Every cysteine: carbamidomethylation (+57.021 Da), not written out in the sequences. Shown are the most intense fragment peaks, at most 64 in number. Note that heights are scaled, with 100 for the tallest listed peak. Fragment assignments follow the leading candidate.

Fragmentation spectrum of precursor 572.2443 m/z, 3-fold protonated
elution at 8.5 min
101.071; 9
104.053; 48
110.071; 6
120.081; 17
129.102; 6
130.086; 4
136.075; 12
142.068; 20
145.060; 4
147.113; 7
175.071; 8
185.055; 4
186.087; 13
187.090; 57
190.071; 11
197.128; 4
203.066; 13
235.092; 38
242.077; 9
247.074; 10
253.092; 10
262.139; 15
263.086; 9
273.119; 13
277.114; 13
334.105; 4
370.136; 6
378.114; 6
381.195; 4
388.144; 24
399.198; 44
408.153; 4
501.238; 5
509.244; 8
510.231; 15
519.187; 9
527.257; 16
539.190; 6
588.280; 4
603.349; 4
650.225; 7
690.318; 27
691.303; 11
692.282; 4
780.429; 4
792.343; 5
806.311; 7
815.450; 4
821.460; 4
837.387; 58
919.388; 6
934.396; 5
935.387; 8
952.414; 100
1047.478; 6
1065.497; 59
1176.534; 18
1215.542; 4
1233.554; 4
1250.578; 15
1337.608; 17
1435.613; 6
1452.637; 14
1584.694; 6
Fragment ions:
y1 +K: 147.113
y2 +D: 262.139
y3 +H: 399.198
y4 +Q: 527.257
y5 +Y: 690.318
y6 +F: 837.387
y7 +D: 952.414
y8 +I: 1065.497
y10 +GQ: 1250.578
y11 +S: 1337.608
y12 +D: 1452.637
y13²⁺ +M: 792.343
b2 +MM: 263.086
b3 +D: 378.114
b6 +SGQ: 650.225
y1-H2O: 129.102
y1-NH3: 130.086
y4-H2O: 509.244
y4-NH3: 510.231
y7-H2O: 934.396
y7-NH3: 935.387
y8-H2O: 1047.478
y9-NH3: 1176.534
y9-H2O²⁺: 588.280
y10-NH3: 1233.554
y12-NH3: 1435.613
a2: 235.092
internal SG: 145.060
internal DS-CO: 175.071
internal DS-H2O: 185.055
internal GQ: 186.087
internal DS: 203.066
internal MD: 247.074
internal HD: 253.092
internal SGQ: 273.119
internal MDS: 334.105
internal DSGQ: 388.144
Q immonium: 101.071
M immonium: 104.053
H immonium: 110.071
F immonium: 120.081
Y immonium: 136.075
Leading candidate: MMDSGQIDFYQHDK
How sure: 0.99
Competing matches: -
Chemical formula: C73H107N19O25S2; Precursor mass error: -0.9 ppm; Share of listed intensity explained: 78%; Bond coverage: 12 of 13; Order taken from the database: G5-Q6

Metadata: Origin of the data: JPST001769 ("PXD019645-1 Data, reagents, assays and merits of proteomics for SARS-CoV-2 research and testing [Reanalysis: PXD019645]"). Digest: trypsin. The data come from Orbitrap Fusion Lumos.